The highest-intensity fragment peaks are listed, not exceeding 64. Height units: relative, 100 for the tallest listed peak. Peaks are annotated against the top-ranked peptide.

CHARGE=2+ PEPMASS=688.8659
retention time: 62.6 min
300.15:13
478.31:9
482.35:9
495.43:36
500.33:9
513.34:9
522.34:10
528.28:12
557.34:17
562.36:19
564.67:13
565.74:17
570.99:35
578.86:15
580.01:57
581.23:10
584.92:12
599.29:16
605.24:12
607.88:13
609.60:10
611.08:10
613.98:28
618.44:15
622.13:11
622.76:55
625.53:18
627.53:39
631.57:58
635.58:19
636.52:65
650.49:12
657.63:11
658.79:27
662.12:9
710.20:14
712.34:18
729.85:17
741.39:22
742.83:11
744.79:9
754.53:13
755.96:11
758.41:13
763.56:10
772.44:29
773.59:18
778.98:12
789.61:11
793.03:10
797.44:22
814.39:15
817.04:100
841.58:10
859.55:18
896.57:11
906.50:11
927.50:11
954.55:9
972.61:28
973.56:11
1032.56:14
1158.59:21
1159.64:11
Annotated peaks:
- b12(2+), 636.52
- y12(2+), 631.57
- b11(2+), 580.01
- b7, 772.44
- b9, 972.61
- b11, 1158.59
- b7 M+1, 773.59
- b8, 859.55
- y10, 1032.56
- b7-H2O, 754.53
- y6, 605.24
- b11 M+1, 1159.64
- b9 M+1, 973.56
- b8-H2O, 841.58
- b5-NH3, 513.34
- y5-H2O, 500.33
- b9-H2O, 954.55
Peptide candidates:
  DTKGKELSIGEIS (confident)
Mass error: -1.6 ppm
Protein match: 2-isopropylmalate synthase (leu3, O59736)
Taxon: Schizosaccharomyces pombe
Order not shown by the fragments: T2-K3, G4-L7, G10-E11

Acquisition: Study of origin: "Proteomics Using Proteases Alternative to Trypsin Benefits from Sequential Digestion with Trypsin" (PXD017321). The sample was taken from Schizosaccharomyces pombe OY26. Experimental condition: strain: oy26; material: whole cell lysate; extract: in-gel digest with AspN. The peptides result from digestion with Asp-N. Instrument: LTQ Orbitrap Elite (fragmentation by CID). Fragment m/z values are accurate only to about 0.5.